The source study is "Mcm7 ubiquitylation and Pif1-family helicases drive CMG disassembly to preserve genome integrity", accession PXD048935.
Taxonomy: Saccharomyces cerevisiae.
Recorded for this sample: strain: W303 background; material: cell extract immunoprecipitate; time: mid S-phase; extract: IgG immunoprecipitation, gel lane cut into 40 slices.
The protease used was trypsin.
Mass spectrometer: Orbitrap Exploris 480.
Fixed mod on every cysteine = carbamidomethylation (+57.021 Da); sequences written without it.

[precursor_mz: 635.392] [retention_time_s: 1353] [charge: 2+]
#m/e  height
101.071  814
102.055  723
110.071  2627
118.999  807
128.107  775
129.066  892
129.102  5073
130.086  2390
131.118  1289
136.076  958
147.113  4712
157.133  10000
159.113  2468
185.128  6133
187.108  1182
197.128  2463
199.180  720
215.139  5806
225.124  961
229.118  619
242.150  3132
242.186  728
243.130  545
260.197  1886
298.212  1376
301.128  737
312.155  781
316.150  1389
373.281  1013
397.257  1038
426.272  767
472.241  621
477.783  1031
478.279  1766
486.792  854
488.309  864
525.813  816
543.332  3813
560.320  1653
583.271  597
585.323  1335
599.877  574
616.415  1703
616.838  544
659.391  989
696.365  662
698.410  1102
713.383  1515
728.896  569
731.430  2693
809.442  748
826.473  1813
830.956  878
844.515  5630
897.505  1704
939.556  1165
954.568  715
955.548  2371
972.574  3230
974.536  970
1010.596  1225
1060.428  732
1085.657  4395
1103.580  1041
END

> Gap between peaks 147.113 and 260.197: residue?
It works out to 113.084, which fits leucine or isoleucine (L/I) (residue mass 113.084).

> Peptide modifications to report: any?
No, nothing to report.

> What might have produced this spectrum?
AILQLDKDLLK
Confidence: 99%
Alternatives: none found

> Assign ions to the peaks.
immonium Q at 101.071 | y1-H2O at 129.102 | y1-NH3 at 130.086 | y1 at 147.113 | a2 at 157.133 | b2 at 185.128 | int. LD at 229.118 | int. LQ at 242.150 | y2-H2O at 242.186 | y2 at 260.197 | b3 at 298.212 | y3 at 373.281 | b4 at 426.272 | int. LDKD at 472.241 | y8-H2O++ at 477.783 | y8-NH3++ at 478.279 | y8++ at 486.792 | y4 at 488.309 | y9++ at 543.332 | y10++ at 599.877 | y6 at 731.430 | y7 at 844.515 | b8 at 897.505 | y8-H2O at 954.568 | y8-NH3 at 955.548 | y8 at 972.574 | b9 at 1010.596 | y9 at 1085.657
Probable second peptide in the scan: EISVELKESDLVYHIK/3 at m/z 634.68, with y3 at 397.257 | y4 at 560.320 | y5 at 659.391 | y8 at 974.536 | y9 at 1103.580